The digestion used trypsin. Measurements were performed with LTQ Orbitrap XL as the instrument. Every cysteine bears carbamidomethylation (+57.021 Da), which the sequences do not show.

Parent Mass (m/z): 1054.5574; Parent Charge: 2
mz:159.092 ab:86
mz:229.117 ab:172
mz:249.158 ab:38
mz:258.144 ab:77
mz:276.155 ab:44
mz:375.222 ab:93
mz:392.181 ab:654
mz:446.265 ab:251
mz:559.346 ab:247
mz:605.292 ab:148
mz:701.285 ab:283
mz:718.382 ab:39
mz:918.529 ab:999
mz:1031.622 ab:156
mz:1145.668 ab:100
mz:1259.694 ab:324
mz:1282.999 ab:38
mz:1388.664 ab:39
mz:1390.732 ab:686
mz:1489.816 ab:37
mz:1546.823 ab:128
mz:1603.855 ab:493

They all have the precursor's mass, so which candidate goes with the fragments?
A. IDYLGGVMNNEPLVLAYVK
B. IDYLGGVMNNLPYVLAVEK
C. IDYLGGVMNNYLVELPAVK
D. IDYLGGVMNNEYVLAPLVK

Answer: B

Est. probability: 0.99
Peaks accounted for:
m/z 276.155: y2
m/z 375.222: y3
m/z 446.265: y4
m/z 559.346: y5
m/z 918.529: y8
m/z 1031.622: y9
m/z 1145.668: y10
m/z 1259.694: y11
m/z 1390.732: y12
m/z 1489.816: y13
m/z 1546.823: y14
m/z 1603.855: y15
m/z 229.117: b2
m/z 392.181: b3
m/z 718.382: b7
m/z 258.144: y2-H2O